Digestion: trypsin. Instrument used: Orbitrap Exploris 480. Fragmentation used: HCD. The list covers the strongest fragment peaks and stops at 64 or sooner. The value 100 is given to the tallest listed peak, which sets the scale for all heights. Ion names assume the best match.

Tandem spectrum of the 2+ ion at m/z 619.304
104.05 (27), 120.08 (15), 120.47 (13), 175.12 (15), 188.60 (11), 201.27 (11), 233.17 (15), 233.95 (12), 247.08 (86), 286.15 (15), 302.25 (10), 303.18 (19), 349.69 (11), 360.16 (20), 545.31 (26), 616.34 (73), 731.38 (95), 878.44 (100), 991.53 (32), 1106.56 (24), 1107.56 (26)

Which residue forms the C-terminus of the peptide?
The residue is arginine (R).

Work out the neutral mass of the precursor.
Computed: 1236.593 Da. Method: (m/z − 1.00728) × 2.

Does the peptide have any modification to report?
No, nothing to report.

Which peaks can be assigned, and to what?
878.44 [y7], 731.38 [y6], 247.08 [b2], 616.34 [y5], 991.53 [y8], 104.05 [immonium M], 545.31 [y4], 1107.56 [y9 M+1], 1106.56 [y9], 360.16 [b3], 303.18 [y2], 175.12 [y1], 286.15 [y2-17], 120.08 [immonium F]

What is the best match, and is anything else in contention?
MDIFDALEQR
Estimated probability: 0.99

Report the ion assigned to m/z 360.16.
The peak at m/z 360.16 is assigned to b3, which represents the first 3 residues (MDI), charge 1+.